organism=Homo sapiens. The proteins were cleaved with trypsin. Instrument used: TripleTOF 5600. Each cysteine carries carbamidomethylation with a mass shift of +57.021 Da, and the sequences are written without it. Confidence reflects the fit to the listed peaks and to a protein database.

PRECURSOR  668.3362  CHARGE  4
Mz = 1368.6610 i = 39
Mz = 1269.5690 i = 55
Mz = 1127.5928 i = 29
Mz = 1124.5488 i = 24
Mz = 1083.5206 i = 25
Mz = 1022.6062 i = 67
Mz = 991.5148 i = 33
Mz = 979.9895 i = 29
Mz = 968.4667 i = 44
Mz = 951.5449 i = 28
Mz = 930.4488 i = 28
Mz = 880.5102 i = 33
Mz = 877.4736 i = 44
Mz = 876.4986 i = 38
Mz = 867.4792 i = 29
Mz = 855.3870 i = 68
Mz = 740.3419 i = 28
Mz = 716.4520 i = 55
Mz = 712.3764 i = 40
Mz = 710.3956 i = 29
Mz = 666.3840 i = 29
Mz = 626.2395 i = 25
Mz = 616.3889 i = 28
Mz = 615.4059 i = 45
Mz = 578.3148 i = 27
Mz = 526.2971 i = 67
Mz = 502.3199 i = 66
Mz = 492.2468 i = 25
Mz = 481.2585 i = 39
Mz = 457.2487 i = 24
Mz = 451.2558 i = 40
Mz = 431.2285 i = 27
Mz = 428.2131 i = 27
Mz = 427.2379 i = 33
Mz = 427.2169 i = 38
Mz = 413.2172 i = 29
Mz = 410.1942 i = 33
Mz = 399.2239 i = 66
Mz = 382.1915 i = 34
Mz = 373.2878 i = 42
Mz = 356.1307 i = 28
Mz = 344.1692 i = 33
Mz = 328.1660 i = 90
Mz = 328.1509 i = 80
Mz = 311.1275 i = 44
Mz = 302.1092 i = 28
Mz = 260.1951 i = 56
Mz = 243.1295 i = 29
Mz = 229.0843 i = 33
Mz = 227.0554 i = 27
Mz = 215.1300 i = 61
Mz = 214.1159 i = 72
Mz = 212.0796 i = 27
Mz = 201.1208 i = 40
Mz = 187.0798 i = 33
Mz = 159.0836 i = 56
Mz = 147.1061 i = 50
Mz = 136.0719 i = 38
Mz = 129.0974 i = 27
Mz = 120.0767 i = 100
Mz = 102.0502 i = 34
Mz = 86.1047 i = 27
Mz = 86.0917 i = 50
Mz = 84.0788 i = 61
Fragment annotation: b2 (214.1159), y2 (260.1951), b3 (328.1660), y3 (373.2878), b4 (427.2379), y4 (502.3199), b5 (526.2971), y5 (615.4059), b6 (712.3764), y6 (716.4520), y7 (876.4986), y16 2+ (979.9895), y8 (991.5148)
Sequence: VNNVVWDLDRPLEEDCTLELLK
Confidence in the match: 99%
Also possible: n/a
Monoisotopic mass: 2669.3371 Da | Intensity explained: 25% | Bonds covered: 12 of 21 | Source protein: Threonine--tRNA ligase 1, cytoplasmic (TARS1, P26639) | Residues: 122-143 | Residues whose order the peaks leave open: V1-N2, D7-E14, L21-K22